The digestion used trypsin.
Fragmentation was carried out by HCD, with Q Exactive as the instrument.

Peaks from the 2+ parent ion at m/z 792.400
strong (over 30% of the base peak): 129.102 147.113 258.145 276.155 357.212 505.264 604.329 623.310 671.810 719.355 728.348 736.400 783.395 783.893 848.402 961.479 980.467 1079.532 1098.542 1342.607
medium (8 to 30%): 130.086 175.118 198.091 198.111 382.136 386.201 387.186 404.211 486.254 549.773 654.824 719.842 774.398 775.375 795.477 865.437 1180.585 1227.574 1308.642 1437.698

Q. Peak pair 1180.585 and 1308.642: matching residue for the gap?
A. The two peaks differ by 128.057; this matches glutamine (Q), residue mass 128.059.

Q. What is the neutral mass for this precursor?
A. 1582.785 Da, calculated as (m/z − 1.00728) × 2.

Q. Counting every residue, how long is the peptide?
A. 13 residues long.

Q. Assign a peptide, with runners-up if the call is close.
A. KIDEHIEDVTQEK
Confidence: almost certain

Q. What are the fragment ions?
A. 147.113 [y1], 276.155 [y2], 404.211 [y3], 505.264 [y4], 604.329 [y5], 719.355 [y6], 848.402 [y7], 961.479 [y8], 1098.542 [y9], 549.773 [y9++], 1227.574 [y10], 1342.607 [y11], 671.810 [y11++], 728.348 [y12++], 357.212 [b3], 486.254 [b4], 623.310 [b5], 736.400 [b6], 865.437 [b7], 980.467 [b8], 1079.532 [b9], 1180.585 [b10], 1308.642 [b11], 654.824 [b11++], 1437.698 [b12], 129.102 [y1-H2O], 130.086 [y1-NH3], 258.145 [y2-H2O], 386.201 [y3-H2O], 387.186 [y3-NH3], 719.842 [y12-NH3++], 783.395 [prec-H2O++], 783.893 [prec-NH3++], 382.136 [int(DEH)]

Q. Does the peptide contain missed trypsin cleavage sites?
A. 1, on the C-terminal side of K1.